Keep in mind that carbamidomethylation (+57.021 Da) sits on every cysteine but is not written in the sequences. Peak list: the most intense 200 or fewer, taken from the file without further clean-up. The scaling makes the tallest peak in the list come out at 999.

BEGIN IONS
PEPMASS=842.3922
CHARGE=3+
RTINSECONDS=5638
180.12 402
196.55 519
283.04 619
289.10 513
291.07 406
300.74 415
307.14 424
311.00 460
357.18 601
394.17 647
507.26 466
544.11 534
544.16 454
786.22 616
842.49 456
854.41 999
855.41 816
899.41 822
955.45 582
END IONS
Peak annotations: 307.14 is y2 +CK, 394.17 is y3 +S, 507.26 is y4 +L, 854.41 is y7 +PSY, 955.45 is y8 +T, 899.41 is b9, 289.10 is int. CQ, 357.18 is int. GDAL, 855.41 is y7 M+1
Putative IDs: {"EVANEGDALVAGGVCQTPSYLSCK": "90%"}
Monoisotopic mass: 2524.1574 Da
Precursor error: -1.0 ppm
Matched intensity: 55%
Bonds covered: 6 of 23
Source protein: Betaine homocysteine methyltransferase 6 (BHMT6, A0A0A6YZ07)
Observed mass: 2524.155 Da

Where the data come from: Sample source (organism): Sparus aurata. Conditions of this sample: material: liver; trial: overcrowding; time: 54 days. The peptides come from proteins digested with trypsin. What were the spectra measured on? Q Exactive.